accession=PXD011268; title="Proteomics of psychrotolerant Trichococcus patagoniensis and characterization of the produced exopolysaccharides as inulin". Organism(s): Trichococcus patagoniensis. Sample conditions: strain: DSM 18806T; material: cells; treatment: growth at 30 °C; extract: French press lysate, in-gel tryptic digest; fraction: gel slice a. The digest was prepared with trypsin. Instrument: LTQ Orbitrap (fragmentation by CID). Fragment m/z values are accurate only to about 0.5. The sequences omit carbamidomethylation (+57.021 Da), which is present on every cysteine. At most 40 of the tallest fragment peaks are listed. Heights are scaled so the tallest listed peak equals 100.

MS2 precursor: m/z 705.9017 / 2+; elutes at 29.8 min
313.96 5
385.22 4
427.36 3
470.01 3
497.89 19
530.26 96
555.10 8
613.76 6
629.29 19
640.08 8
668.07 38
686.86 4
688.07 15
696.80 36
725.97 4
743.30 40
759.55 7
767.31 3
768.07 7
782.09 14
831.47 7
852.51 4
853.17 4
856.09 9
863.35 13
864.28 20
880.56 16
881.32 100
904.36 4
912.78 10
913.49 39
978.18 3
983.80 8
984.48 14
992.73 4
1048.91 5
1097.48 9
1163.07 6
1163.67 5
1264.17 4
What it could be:
  IAELAGLNVPANTK (99%)
PTMs: none | Formula: C62H107N17O20 | Monoisotopic mass: 1409.7878 Da | Mass error: +0.7 ppm | Explained intensity: 79% | Protein: Aldehyde-alcohol dehydrogenase (C8U37_1337, A0A2T5I843) | Organism: Trichococcus patagoniensis | Order not fixed by the main ion series: I1-A2, P10-N12, T13-K14
Ion assignments:
mz,ion
881.32,b9
530.26,y5
743.30,y7
913.49,y9
668.07,b7
696.80,parent-H2O++
864.28,b9-NH3
497.89,b5
629.29,y6
782.09,b8
984.48,y10
863.35,b9-H2O
1097.48,y11
856.09,y8
555.10,b6
613.76,y12++
313.96,b3
1163.67,b12
470.01,a5